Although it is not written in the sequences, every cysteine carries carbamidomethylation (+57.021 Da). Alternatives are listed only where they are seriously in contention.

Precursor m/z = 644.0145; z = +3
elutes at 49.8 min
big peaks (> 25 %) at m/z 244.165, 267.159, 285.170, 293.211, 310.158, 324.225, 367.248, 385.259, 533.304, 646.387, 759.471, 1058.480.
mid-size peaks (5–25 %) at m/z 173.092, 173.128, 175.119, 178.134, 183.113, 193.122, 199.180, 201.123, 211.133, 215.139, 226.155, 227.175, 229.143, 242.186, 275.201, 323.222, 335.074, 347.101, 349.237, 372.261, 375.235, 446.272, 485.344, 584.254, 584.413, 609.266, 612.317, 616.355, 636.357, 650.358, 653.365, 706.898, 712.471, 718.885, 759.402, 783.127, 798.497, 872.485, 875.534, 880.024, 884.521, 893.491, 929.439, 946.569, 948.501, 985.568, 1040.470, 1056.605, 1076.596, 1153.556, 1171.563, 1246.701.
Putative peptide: SLGK[Biotin]TTDEILLSATVR
Est. probability: 0.85
Lower-ranked matches: another sequence or form, probability 0.15
Modifications: biotinylation on K4
Molecular formula: C83H144N22O28S
Theoretical neutral mass: 1929.0241 Da
Precursor mass error: -1.3 ppm
Intensity explained: 39%
Bond coverage: 10 of 15
Organism: Drosophila melanogaster
Measured neutral mass: 1929.022 Da
Ions assigned:
- int(AT), 173.092
- a2, 173.128
- y1, 175.119
- b2-H2O, 183.113
- int(IL-CO), 199.180
- b2, 201.123
- int(IL), 227.175
- y3, 375.235
- y4, 446.272
- y5, 533.304
- b4, 612.317
- y6, 646.387
- y7, 759.471
- b7, 929.439
- b8-H2O, 1040.470
- b8, 1058.480
- b9-H2O, 1153.556
- b9, 1171.563

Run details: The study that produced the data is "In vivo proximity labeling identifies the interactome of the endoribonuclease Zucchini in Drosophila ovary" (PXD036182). Taxonomy: Drosophila melanogaster. Sample details: material: ovary; genotype: transgenic Zucchini-TurboID; treatment: bait: Zucchini-TurboID; extract: streptavidin-enriched biotinylated peptides. Peptides were produced with trypsin as the protease. Data were collected with HCD fragmentation on Orbitrap Eclipse.